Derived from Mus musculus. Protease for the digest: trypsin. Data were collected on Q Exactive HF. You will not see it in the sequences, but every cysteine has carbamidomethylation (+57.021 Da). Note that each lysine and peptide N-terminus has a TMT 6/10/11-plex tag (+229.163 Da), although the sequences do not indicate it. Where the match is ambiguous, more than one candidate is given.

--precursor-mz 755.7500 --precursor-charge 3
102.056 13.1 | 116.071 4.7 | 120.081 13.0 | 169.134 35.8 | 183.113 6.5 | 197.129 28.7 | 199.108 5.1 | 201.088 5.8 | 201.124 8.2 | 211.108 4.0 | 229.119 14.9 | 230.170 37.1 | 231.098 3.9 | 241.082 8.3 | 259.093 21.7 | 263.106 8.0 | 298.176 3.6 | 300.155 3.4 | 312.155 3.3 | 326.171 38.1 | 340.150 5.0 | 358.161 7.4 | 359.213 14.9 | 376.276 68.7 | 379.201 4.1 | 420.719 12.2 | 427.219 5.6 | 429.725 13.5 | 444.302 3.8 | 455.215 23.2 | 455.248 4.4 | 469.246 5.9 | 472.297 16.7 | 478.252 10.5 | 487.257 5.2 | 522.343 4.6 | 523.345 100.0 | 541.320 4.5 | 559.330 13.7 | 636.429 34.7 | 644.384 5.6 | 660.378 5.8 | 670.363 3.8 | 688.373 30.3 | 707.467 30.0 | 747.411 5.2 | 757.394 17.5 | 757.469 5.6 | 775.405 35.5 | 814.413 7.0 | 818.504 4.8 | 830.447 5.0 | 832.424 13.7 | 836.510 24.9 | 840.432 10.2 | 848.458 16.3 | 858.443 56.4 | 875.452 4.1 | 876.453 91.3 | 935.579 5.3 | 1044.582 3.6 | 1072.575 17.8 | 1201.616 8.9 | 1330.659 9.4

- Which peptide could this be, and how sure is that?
  EISESTPVEEVEALFK - 99%

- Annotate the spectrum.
  imm. E 102.06, imm. F 120.08, int(PV-CO) 169.13, int(IS-H2O) 183.11, int(PV) 197.13, int(TP) 199.11, int(EA) 201.09, int(IS) 201.12, int(VE-H2O) 211.11, int(VE) 229.12, intact tag 230.17, int(EE-CO) 231.10, int(EE-H2O) 241.08, int(EE) 259.09, int(TPV) 298.18, int(VEA) 300.16, int(PVE) 326.17, int(VEE-H2O) 340.15, int(VEE) 358.16, b(1) 359.21, y(1) 376.28, int(TPVE) 427.22, a(2) 444.30, int(PVEE) 455.22, b(2) 472.30, y(2) 523.35, b(3)-H2O 541.32, b(3) 559.33, y(3) 636.43, a(4) 660.38, b(4)-H2O 670.36, b(4) 688.37, y(4) 707.47, a(5) 747.41, b(5)-H2O 757.39, b(5) 775.41, y(5)-H2O 818.50, y(5) 836.51, a(6) 848.46, b(6)-H2O 858.44, b(6) 876.45, y(6) 935.58, a(8) 1044.58, b(8) 1072.58, b(9) 1201.62, b(10) 1330.66